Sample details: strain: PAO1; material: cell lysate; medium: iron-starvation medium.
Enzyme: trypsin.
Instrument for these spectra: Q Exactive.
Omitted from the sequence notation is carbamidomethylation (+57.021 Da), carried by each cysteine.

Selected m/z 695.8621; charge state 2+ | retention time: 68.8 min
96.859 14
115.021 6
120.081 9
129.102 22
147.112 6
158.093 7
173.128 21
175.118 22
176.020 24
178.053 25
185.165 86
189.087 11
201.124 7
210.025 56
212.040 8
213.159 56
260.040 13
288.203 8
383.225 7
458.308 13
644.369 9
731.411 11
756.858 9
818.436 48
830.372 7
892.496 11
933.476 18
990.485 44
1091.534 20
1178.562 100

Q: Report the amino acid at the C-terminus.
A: R = arginine.

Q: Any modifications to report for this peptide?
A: No modification to report.

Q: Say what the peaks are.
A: 175.118 -> y1 +R; 458.308 -> y4 +VLA; 644.369 -> y6 +AD; 731.411 -> y7 +S; 818.436 -> y8 +S; 933.476 -> y9 +D; 990.485 -> y10 +G; 1091.534 -> y11 +T; 1178.562 -> y12 +S; 213.159 -> b2 +LV; 158.093 -> y1-NH3; 383.225 -> b4-H2O; 185.165 -> a2; 189.087 -> int(ST)

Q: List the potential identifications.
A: LVSTGDSSADVLAR
Certainty: 0.99

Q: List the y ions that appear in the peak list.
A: y1, y4, y6, y7, y8, y9, y10, y11 and y12.

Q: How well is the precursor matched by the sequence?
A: By calculation the m/z is 695.8623, which means an error of -0.2 ppm.

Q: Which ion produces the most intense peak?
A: m/z 1178.562 is assigned as y12, that is, the last 12 residues (STGDSSADVLAR), charge 1+.